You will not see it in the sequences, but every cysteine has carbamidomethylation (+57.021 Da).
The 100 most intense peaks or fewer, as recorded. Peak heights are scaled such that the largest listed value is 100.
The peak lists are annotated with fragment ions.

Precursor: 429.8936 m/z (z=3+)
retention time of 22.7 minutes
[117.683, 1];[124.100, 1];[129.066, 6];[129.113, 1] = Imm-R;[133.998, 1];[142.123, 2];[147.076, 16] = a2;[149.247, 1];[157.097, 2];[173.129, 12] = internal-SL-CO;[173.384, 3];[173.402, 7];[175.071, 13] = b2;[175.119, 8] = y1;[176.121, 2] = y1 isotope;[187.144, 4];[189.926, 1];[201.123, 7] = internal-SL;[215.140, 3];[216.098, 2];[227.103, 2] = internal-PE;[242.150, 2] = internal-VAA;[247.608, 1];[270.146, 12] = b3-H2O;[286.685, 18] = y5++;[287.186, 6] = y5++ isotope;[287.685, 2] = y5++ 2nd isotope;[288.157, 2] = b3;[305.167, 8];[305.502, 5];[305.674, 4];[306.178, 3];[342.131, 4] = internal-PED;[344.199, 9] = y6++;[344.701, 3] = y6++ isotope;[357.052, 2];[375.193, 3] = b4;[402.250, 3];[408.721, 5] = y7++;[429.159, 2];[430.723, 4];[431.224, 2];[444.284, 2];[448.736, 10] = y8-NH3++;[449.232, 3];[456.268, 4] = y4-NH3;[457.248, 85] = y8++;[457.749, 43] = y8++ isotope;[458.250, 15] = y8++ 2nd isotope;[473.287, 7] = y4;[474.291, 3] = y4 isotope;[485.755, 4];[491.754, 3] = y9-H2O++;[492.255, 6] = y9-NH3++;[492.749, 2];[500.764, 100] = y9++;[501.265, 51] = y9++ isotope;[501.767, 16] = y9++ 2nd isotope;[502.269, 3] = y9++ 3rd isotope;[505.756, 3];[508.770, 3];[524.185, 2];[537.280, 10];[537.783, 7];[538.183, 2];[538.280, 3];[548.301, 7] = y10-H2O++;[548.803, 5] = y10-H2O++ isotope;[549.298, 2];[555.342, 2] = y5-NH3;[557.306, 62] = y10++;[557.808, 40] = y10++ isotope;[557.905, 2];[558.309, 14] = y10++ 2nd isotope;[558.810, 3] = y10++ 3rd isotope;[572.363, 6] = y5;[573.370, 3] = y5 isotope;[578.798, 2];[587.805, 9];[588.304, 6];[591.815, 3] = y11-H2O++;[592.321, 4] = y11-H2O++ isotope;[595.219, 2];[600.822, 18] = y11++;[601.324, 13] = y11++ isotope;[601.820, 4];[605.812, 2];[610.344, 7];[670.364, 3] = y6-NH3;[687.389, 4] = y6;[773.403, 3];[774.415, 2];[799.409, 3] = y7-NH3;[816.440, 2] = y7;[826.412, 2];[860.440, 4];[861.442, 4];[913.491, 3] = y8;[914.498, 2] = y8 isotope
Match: SSLSPEDVAARR (prob. 0.99)
Elemental formula: C52H90N18O20
Calculated monoisotopic mass: 1286.6579 Da
Error: +0.8 ppm
Cleavages seen: 9 of 11
Protein: 2,3,4,5-tetrahydropyridine-2,6-dicarboxylate N-succinyltransferase (dapD, A0A0D8FWR3)
Protein positions: 15-26
Observed mass: 1286.659 Da
Likely co-fragmented peptide: ITGGVSYHAVAGR (3+, m/z 429.90): 215.140: b2; 402.250: y4; 610.344: y6; 773.403: y7; 860.440: y8

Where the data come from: In terms of species, the sample is from Ferrimicrobium acidiphilum DSM 19497. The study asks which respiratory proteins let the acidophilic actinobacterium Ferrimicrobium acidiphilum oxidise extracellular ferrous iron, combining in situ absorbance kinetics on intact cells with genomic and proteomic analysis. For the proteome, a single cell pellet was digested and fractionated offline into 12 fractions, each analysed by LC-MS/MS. Experimental condition: run type: fraction series; strain: DSM 19497; material: cells; fraction: basic reverse phase fraction 04. Protein digestion was performed with trypsin. Instrument and fragmentation method: Orbitrap Fusion, HCD.